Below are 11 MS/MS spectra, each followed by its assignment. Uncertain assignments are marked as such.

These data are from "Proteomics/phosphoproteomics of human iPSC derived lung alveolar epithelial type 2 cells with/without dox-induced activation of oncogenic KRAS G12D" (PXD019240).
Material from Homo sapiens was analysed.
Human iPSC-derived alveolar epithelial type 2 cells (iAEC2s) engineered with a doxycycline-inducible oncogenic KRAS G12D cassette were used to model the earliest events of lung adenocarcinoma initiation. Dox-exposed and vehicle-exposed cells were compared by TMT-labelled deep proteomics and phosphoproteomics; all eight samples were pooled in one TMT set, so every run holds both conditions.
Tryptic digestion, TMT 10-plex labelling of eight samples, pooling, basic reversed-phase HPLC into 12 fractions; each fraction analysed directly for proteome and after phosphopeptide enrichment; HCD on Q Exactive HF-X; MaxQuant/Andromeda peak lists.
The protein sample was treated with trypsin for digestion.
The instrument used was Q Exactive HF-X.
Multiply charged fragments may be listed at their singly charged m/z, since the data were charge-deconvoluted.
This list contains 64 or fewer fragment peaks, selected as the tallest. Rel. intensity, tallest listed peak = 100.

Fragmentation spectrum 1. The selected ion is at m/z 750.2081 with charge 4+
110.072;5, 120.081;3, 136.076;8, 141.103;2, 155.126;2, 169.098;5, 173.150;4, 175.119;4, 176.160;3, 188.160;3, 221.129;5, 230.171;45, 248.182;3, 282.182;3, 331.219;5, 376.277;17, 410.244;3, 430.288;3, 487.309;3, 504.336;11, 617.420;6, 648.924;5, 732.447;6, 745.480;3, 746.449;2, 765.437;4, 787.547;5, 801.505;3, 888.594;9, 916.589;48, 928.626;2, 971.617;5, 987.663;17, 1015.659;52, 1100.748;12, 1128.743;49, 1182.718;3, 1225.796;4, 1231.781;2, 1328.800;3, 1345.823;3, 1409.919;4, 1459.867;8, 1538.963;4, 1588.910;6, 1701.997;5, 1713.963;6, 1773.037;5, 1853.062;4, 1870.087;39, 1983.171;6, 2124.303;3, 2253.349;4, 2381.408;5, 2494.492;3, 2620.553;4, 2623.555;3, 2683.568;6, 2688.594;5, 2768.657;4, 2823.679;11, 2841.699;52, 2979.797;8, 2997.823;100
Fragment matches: 141.103: int. PA-CO, 169.098: int. PA, 230.171: intact tag, 282.182: int. LPA, 331.219: b1, 376.277: y1, 430.288: b2, 487.309: y2-NH3, 504.336: y2, 617.420: y3, 648.924: b8++, 745.480: y4, 787.547: b3, 888.594: a4, 916.589: b4, 987.663: a5, 1015.659: b5, 1100.748: a6, 1128.743: b6, 1225.796: b7, 1231.781: y6, 1328.800: y7-NH3, 1345.823: y7, 1409.919: b9, 1459.867: y8, 1538.963: b10, 1588.910: y9, 1701.997: y10, 1773.037: y11, 1853.062: y12-NH3, 1870.087: y12, 1983.171: y13, 2124.303: b13, 2253.349: b14, 2381.408: b15, 2494.492: b16, 2997.823: precursor
Proposed peptide: (tmt)-TVK(tmt)EVLPALENNK(tmt)EQIQK(tmt)
Posterior probability: 99%
Competing matches: none found
Precursor mass error: -0.4 ppm
Bond coverage: 17 of 17
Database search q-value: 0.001
Source protein: Prefoldin subunit 2 (PFDN2, Q9UHV9)
Protein positions: 82-99
Taxon: Homo sapiens

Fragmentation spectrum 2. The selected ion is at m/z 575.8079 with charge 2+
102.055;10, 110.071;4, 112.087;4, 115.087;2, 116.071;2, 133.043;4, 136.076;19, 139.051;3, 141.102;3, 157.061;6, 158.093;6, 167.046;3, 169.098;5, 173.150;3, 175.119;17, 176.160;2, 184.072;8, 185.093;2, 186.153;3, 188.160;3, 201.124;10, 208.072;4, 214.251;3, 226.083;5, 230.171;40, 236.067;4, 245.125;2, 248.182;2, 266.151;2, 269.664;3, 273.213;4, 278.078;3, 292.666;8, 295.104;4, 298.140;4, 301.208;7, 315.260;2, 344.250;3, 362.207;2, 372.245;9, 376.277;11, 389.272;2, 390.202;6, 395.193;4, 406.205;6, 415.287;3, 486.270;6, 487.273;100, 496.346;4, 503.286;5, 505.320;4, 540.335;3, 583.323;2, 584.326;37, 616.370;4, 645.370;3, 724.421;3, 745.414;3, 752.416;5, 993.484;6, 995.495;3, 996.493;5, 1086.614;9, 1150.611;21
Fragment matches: 102.055: imm E, 112.087: imm R-NH3, 133.043: imm C(cam), 158.093: y1-NH3, 175.119: y1, 230.171: intact tag, 245.125: y2-NH3, 362.207: a1, 390.202: b1, 406.205: y4, 503.286: b2, 616.370: b3, 745.414: b4, 1150.611: precursor
Proposed peptide: (tmt)-C(cam)LLEGSSR
Posterior probability: 90%
Competing matches: none found
Precursor mass error: -0.2 ppm
Bond coverage: 5 of 7
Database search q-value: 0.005
Source protein: Protein FAM171A1 (FAM171A1, Q5VUB5)
Protein positions: 815-822
Taxon: Homo sapiens

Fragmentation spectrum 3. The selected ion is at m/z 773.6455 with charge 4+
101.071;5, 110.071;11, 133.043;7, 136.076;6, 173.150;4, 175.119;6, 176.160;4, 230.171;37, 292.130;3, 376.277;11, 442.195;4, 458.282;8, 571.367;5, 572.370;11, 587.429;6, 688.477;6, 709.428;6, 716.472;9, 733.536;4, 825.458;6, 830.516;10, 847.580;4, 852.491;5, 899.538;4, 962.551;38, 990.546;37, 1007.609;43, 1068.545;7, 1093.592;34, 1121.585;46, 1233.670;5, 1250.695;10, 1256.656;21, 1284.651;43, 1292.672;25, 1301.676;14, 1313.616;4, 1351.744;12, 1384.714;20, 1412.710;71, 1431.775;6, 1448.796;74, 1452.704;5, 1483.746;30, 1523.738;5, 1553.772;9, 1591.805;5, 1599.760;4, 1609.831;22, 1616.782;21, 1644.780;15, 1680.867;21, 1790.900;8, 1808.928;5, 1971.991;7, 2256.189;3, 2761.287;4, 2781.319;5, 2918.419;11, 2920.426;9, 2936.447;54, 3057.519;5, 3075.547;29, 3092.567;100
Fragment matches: 101.071: imm Q, 133.043: imm C(cam), 136.076: imm Y, 230.171: intact tag, 292.130: int. YQ, 376.277: y1, 442.195: int. PTQD, 587.429: b1, 688.477: a2, 716.472: b2, 733.536: y2, 830.516: b3, 847.580: y3, 962.551: a4, 990.546: b4, 1007.609: y4, 1093.592: a5, 1121.585: b5, 1233.670: y6-NH3, 1250.695: y6, 1256.656: a6, 1284.651: b6, 1351.744: y7, 1384.714: a7, 1412.710: b7, 1431.775: y8-NH3, 1448.796: y8, 1483.746: b8, 1591.805: y9-NH3, 1790.900: y11-NH3
Proposed peptide: (tmt)-K(tmt)ENC(cam)MYQAC(cam)PTQDC(cam)NK(tmt)K(tmt)
Posterior probability: 99%
Competing matches: none found
Precursor mass error: -0.0 ppm
Bond coverage: 15 of 16
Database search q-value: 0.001
Source protein: Replication protein A 70 kDa DNA-binding subunit (RPA1, P27694)
Protein positions: 473-489
Taxon: Homo sapiens

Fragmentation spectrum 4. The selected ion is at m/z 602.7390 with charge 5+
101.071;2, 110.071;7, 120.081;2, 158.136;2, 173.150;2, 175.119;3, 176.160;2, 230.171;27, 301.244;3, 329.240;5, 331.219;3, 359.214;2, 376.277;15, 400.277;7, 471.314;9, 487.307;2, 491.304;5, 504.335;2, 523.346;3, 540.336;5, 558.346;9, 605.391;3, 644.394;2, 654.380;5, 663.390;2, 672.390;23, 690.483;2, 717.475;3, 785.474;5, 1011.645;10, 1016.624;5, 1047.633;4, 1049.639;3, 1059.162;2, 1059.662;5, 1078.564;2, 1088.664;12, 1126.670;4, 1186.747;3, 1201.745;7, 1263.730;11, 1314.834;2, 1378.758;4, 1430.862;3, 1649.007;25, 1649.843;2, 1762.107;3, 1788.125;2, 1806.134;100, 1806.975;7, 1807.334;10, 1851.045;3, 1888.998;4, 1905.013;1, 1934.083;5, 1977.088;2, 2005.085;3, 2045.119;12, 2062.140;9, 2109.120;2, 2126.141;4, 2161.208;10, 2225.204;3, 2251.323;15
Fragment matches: 101.071: imm Q, 110.071: imm H, 120.081: imm F, 230.171: intact tag, 301.244: a1, 329.240: b1, 376.277: y1, 400.277: b2, 471.314: b3, 523.346: y2, 540.336: b4-H2O, 558.346: b4, 644.394: a5, 654.380: y3, 672.390: b5, 785.474: b6, 1011.645: y4, 1126.670: y5, 1263.730: y6, 1378.758: y7, 1851.045: y9, 1934.083: y10-CH4SO, 2062.140: y11-CH4SO, 2109.120: y11-NH3, 2126.141: y11, 2161.208: y12-CH4SO, 2225.204: y12
Proposed peptide: (tmt)-VAASNIVQM(ox)K(tmt)DDHDK(tmt)MFK(tmt)
Posterior probability: 99%
Competing matches: none found
Precursor mass error: -0.4 ppm
Bond coverage: 15 of 17
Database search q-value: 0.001
Source protein: Proteasome subunit beta type-2 (PSMB2, P49721)
Protein positions: 20-37
Taxon: Homo sapiens

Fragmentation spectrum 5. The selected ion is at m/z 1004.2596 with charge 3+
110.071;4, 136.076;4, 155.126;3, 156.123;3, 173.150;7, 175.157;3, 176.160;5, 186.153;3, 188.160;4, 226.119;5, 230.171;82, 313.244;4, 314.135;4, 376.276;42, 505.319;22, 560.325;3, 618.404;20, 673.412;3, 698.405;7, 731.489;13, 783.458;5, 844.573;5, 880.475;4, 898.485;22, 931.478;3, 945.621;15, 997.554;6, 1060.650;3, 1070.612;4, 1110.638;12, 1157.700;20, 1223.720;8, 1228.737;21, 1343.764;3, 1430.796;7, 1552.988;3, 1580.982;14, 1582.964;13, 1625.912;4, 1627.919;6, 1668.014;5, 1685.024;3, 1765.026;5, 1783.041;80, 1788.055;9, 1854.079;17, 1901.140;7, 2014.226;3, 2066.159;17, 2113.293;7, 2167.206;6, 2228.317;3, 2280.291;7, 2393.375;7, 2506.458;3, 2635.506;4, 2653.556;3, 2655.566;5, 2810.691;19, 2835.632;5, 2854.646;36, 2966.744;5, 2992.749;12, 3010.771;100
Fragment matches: 226.119: int. PQ, 230.171: intact tag, 314.135: int. PDT, 376.276: y1, 505.319: y2, 560.325: int. K(tmt)SD, 618.404: y3, 673.412: int. IK(tmt)SD, 698.405: int. PQK(tmt)D, 731.489: y4, 783.458: b5, 844.573: y5, 880.475: b6-H2O, 898.485: b6, 945.621: y6, 997.554: b7, 1060.650: y7, 1110.638: b8, 1157.700: y8, 1223.720: b9, 1228.737: y9, 1343.764: y10, 1430.796: y11, 1552.988: a10, 1580.982: b10, 1668.014: b11, 1765.026: b12-H2O, 1783.041: b12, 1788.055: y12, 1854.079: b13, 1901.140: y13, 2014.226: y14, 2066.159: b15, 2113.293: y15, 2167.206: b16, 2228.317: y16, 2280.291: b17, 2393.375: b18, 2506.458: b19, 2635.506: b20, 2810.691: y19, 3010.771: precursor
Proposed peptide: (ac)-GTPQK(tmt)DVIIK(tmt)SDAPDTLLLEK(tmt)
Posterior probability: 99%
Competing matches: none found
Precursor mass error: -0.0 ppm
Bond coverage: 17 of 20
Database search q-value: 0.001
Source protein: Geranylgeranyl transferase type-2 subunit beta (RABGGTB, P53611)
Protein positions: 2-22
Taxon: Homo sapiens

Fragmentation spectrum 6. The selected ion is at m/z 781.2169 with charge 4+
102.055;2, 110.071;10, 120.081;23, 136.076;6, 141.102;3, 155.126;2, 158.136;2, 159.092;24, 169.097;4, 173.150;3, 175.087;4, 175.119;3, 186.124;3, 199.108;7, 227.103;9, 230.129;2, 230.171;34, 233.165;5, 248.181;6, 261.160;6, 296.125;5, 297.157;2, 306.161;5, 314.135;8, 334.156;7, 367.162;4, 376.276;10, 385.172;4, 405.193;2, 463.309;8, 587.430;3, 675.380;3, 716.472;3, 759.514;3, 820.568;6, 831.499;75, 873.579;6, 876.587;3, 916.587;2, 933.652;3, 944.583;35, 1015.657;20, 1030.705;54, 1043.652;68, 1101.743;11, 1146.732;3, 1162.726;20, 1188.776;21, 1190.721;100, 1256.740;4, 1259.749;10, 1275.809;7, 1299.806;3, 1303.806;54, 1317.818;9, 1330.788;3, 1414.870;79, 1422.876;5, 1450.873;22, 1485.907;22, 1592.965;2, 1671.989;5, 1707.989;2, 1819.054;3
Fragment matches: 102.055: imm E, 120.081: imm F, 141.102: int. AP-CO, 159.092: imm W, 169.097: int. AP, 199.108: int. PE-CO, 227.103: int. PE, 230.171: intact tag, 233.165: int. FI-CO, 261.160: int. FI, 296.125: int. PES-H2O, 306.161: int. FW-CO, 314.135: int. PES, 334.156: int. FW, 376.276: y1, 385.172: int. APES, 405.193: int. FWA, 463.309: y2, 587.430: b1, 716.472: b2, 820.568: y3, 831.499: b3, 916.587: a4, 933.652: y4, 944.583: b4, 1015.657: a5, 1030.705: y5, 1043.652: b5, 1101.743: y6, 1162.726: a6, 1188.776: y7, 1190.721: b6, 1275.809: a7, 1299.806: y8-H2O, 1303.806: b7, 1317.818: y8, 1414.870: y9, 1422.876: a8, 1450.873: b8, 1485.907: y10, 1671.989: y11, 1707.989: b10, 1819.054: y12
Proposed peptide: (tmt)-K(tmt)EDLVFIFWAPESAPLK(tmt)SK(tmt)
Posterior probability: 99%
Competing matches: none found
Precursor mass error: -0.4 ppm
Bond coverage: 18 of 18
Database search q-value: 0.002

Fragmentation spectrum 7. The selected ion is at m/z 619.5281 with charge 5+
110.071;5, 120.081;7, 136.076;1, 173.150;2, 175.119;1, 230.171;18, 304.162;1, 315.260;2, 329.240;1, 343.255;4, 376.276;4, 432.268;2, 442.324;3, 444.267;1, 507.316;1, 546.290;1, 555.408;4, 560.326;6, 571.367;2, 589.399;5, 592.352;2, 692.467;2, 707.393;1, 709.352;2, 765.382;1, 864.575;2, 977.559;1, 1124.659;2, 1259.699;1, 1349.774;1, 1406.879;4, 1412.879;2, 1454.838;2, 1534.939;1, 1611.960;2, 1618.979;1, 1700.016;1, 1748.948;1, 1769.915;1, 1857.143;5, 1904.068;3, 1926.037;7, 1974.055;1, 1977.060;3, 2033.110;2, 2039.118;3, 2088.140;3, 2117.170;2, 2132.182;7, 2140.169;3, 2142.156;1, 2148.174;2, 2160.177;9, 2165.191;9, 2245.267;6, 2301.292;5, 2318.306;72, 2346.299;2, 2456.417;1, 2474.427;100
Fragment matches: 120.081: imm F, 230.171: intact tag, 376.276: y1, 432.268: b2, 560.326: b3, 589.399: y3, 707.393: b4, 977.559: y7, 1926.037: y13, 2039.118: y14, 2140.169: y15
Proposed peptide: (tmt)-TTQFSC(cam)TLGEK(tmt)FEETTADGRK(tmt)
Posterior probability: 90%
Competing matches: none found
Precursor mass error: -0.5 ppm
Bond coverage: 9 of 20
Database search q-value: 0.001
Source protein: Fatty acid-binding protein 5 (FABP5, Q01469)
Protein positions: 62-82
Taxon: Homo sapiens

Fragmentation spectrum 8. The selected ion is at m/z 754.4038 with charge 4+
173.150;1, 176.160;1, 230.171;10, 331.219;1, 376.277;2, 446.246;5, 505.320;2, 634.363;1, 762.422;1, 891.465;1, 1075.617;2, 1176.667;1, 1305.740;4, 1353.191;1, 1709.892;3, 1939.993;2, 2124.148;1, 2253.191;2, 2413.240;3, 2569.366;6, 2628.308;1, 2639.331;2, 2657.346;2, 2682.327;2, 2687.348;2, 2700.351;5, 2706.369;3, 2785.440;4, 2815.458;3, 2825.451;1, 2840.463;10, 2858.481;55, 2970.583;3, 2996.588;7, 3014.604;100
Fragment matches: 230.171: intact tag, 331.219: b1, 376.277: y1, 446.246: b2, 505.320: y2, 634.363: y3, 762.422: y4, 891.465: y5, 1075.617: b6, 1176.667: b7, 1305.740: y7, 1939.993: y13, 2124.148: b14, 2253.191: b15, 2569.366: y17, 2639.331: b18, 3014.604: precursor
Proposed peptide: (tmt)-TDGSQK(tmt)TESSTEGK(tmt)EQEEK(tmt)
Posterior probability: 90%
Competing matches: none found
Precursor mass error: -0.1 ppm
Bond coverage: 10 of 18
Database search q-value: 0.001
Source protein: Matrin-3 (MATR3, P43243)
Protein positions: 612-630
Taxon: Homo sapiens

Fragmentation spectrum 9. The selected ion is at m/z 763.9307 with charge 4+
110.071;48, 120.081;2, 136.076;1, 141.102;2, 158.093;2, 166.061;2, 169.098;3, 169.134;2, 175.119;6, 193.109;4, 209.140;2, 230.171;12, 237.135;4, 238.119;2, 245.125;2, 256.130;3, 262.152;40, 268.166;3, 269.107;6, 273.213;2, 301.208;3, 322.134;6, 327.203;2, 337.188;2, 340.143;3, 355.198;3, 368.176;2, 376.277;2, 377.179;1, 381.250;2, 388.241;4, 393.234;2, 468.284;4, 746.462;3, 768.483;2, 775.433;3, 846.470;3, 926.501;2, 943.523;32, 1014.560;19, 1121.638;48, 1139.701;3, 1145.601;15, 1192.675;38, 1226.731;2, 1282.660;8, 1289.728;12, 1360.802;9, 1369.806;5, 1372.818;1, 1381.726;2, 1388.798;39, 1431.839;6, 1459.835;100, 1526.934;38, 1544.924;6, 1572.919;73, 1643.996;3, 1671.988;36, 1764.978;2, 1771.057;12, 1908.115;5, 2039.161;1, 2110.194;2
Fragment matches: 110.071: imm H, 136.076: imm Y, 141.102: int. AP-CO, 158.093: y1-NH3, 169.098: int. AP, 175.119: y1, 209.140: int. VH-CO, 230.171: intact tag, 237.135: int. VH, 238.119: int. PAS-H2O, 245.125: y2-NH3, 256.130: int. PAS, 262.152: y2, 268.166: int. APV, 269.107: int. HM, 340.143: int. HMA, 355.198: int. PASV, 368.176: int. VHM, 377.179: y3, 381.250: int. PVAL, 393.234: b1, 468.284: int. PASVL, 775.433: y7, 846.470: y8, 926.501: y9-NH3, 943.523: y9, 1014.560: y10, 1121.638: b6, 1145.601: y11, 1192.675: b7, 1282.660: y12, 1289.728: b8, 1360.802: a9, 1381.726: y13, 1388.798: b9, 1431.839: a10, 1459.835: b10, 1544.924: a11, 1572.919: b11, 1643.996: a12, 1671.988: b12, 1771.057: b13, 1908.115: b14, 2039.161: b15, 2110.194: b16
Proposed peptide: (tmt)-YQGK(tmt)ADAPVALVVHMAPASVLVDSR
Posterior probability: 99%
Competing matches: none found
Precursor mass error: -0.3 ppm
Bond coverage: 17 of 24
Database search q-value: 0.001
Source protein: Zinc phosphodiesterase ELAC protein 2 (ELAC2, Q9BQ52)
Protein positions: 329-353
Taxon: Homo sapiens

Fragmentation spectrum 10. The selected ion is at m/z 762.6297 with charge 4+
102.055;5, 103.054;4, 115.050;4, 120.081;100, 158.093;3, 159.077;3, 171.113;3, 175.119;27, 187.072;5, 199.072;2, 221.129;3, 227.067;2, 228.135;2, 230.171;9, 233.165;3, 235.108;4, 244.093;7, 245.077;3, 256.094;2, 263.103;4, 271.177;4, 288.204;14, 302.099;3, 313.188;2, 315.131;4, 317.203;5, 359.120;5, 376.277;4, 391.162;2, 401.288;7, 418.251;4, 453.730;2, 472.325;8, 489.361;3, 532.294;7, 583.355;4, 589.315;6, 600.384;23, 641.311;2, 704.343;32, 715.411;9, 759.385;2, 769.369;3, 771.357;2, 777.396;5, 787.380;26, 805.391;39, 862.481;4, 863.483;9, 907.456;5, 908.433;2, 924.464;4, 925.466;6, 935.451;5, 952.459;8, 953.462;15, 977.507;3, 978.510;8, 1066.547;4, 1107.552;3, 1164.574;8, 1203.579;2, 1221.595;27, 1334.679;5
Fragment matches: 102.055: imm E, 120.081: imm F, 228.135: int. AGV, 230.171: intact tag, 315.131: int. ENA, 317.203: b1, 376.277: y1, 472.325: y2-NH3, 489.361: y2, 715.411: y11++, 908.433: b6-H2O, 1164.574: b9-CH4SO
Proposed peptide: (tmt)-SFDSM(ox)ISTNC(cam)TEELENAGVEVLK(tmt)
Posterior probability: 60%
Competing matches: none found

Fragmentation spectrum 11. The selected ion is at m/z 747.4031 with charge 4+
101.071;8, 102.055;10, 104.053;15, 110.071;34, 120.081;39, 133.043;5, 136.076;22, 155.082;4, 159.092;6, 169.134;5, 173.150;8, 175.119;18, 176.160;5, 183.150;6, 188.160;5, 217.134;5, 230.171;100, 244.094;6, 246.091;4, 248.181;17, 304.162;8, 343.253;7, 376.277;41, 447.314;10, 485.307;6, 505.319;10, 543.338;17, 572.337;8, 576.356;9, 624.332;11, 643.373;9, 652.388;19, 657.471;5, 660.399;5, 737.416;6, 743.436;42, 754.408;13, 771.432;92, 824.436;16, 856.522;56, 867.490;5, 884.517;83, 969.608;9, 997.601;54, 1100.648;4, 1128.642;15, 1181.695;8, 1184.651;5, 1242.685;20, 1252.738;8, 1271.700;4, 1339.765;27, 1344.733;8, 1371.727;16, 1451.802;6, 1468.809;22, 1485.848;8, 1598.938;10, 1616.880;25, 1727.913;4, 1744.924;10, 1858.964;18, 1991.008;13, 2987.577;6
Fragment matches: 101.071: imm Q, 102.055: imm E, 104.053: imm M, 120.081: imm F, 230.171: intact tag, 244.094: int. NE, 246.091: int. MN, 376.277: y1, 505.319: y2, 572.337: b3, 643.373: b4, 652.388: y3, 743.436: a5, 754.408: b5-NH3, 771.432: b5, 824.436: y5, 856.522: a6, 867.490: b6-NH3, 884.517: b6, 969.608: a7, 997.601: b7, 1100.648: a8, 1128.642: b8, 1181.695: y6, 1242.685: b9, 1252.738: y7, 1339.765: y8, 1371.727: b10, 1468.809: y9, 1744.924: y11, 1858.964: y12
Proposed peptide: (tmt)-RGEAQLLMNEFESAK(tmt)GDFEK(tmt)
Posterior probability: 99%
Competing matches: none found
Precursor mass error: -0.2 ppm
Bond coverage: 16 of 19
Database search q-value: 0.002
Source protein: Peptidyl-prolyl cis-trans isomerase FKBP5 (FKBP5, Q13451)
Protein positions: 357-376
Taxon: Homo sapiens